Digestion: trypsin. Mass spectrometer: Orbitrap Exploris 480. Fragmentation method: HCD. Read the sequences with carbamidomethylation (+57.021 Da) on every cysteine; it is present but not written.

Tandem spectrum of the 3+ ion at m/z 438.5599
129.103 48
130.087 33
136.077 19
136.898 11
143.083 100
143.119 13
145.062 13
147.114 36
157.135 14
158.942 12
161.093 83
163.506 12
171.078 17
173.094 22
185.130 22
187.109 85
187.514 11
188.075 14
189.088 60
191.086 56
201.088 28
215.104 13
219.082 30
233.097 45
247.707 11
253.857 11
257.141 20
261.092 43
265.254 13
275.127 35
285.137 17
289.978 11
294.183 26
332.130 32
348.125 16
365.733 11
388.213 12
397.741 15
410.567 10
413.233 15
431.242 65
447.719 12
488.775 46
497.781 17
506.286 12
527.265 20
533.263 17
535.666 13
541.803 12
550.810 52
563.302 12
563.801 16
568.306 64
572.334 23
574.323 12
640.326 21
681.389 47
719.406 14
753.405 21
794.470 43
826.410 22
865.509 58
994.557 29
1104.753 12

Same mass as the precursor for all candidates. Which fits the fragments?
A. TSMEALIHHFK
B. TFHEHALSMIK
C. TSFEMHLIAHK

A - TSMEALIHHFK. b and y ion matches: 12 for A, 1 for B and 3 for C.

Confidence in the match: high
Fragment matches:
- y(1)+, 147.114
- y(2)+, 294.183
- y(3)+, 431.242
- y(4)+, 568.306
- y(5)+, 681.389
- y(6)+, 794.470
- y(6)++, 397.741
- y(7)+, 865.509
- y(8)+, 994.557
- y(8)++, 497.781
- y(9)++, 563.302
- b(2)+, 189.088
- y(1)-H2O+, 129.103
- y(1)-NH3+, 130.087
- y(3)-H2O+, 413.233
- y(8)-H2O++, 488.775
- b(2)-H2O+, 171.078
- a(2)+, 161.093
- internal MEA, 332.130
- internal SME, 348.125
- internal IHH, 388.213
- y(9)++ isotope, 563.801